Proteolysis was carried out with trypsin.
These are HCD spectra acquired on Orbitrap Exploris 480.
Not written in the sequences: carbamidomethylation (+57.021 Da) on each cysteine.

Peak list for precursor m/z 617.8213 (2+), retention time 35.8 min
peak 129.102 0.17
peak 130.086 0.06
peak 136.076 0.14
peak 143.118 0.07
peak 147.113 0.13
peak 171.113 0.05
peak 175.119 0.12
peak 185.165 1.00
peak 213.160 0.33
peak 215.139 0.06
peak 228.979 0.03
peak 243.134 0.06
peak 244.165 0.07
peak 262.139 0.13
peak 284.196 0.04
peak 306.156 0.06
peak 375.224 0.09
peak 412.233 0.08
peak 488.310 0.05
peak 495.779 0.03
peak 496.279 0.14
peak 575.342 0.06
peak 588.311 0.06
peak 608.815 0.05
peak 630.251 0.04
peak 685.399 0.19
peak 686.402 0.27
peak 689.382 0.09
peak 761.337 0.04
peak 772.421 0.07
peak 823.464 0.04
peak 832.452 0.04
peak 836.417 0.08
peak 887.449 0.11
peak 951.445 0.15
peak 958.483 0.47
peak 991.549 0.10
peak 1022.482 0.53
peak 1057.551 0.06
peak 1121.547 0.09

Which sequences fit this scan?
1) IVADM[Oxidation]NSLLDK (confidence 0.99)

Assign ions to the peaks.
147.113: y1 | 262.139: y2 | 375.224: y3 | 488.310: y4 | 575.342: y5 | 689.382: y6 | 836.417: y7 | 951.445: y8 | 1022.482: y9 | 1121.547: y10 | 213.160: b2 | 284.196: b3 | 129.102: y1-H2O | 130.086: y1-NH3 | 772.421: y7-CH4SO | 887.449: y8-CH4SO | 958.483: y9-CH4SO | 1057.551: y10-CH4SO | 185.165: a2 | 608.815: precursor-H2O++ | 143.118: int VA-CO | 171.113: int VA

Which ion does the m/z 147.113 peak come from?
That peak, m/z 147.113, is y1: the last residue (K), charge 1+.

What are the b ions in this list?
b2 and b3.

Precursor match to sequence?
Using the theoretical m/z of 617.8210, one obtains an error of +0.5 ppm.

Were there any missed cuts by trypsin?
Count: 0.